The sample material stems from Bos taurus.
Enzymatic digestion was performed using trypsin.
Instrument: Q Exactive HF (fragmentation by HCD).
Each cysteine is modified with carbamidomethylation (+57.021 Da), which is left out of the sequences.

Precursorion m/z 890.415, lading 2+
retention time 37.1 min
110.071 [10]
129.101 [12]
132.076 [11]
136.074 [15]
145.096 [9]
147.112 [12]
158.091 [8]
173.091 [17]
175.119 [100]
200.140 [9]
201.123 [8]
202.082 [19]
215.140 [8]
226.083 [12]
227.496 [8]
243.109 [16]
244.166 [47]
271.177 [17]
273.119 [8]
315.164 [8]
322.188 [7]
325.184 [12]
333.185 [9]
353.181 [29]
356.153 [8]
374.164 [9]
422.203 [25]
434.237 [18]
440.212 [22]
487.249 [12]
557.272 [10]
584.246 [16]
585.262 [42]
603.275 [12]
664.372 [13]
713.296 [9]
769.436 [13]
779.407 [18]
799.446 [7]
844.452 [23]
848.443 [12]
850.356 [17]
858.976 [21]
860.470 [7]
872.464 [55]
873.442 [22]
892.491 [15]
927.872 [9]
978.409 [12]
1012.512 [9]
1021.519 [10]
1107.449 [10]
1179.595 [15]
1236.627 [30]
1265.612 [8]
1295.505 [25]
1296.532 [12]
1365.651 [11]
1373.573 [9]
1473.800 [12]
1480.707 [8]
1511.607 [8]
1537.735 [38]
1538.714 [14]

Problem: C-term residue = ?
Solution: Arginine (R).

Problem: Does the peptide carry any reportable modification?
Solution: None.

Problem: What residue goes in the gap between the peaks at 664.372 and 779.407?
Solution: The residue matching the gap of 115.035 is aspartate (D), residue mass 115.027.

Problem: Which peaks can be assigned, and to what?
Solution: 175.119 [y1 +R], 322.188 [y2 +F], 664.372 [y5 +TLQ], 779.407 [y6 +D], 892.491 [y7 +I], 1021.519 [y8 +E], 1179.595 [y10 +GT], 1236.627 [y11 +G], 1365.651 [y12 +E], 1480.707 [y13 +D], 1537.735 [y14 +G], 243.109 [b2 +NQ], 158.091 [y1-NH3], 226.083 [b2-NH3]

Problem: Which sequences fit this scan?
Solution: NQGDEGGTEIDTLQFR (confidence 99%)
Probable second peptide in the scan: TASNIIDVSAADSQGMEQHEYMDR, 3+, precursor 890.06. Ions: 173.091 [b2], 487.249 [b5], 713.296 [y5], 850.356 [y6], 978.409 [y7], 1107.449 [y8]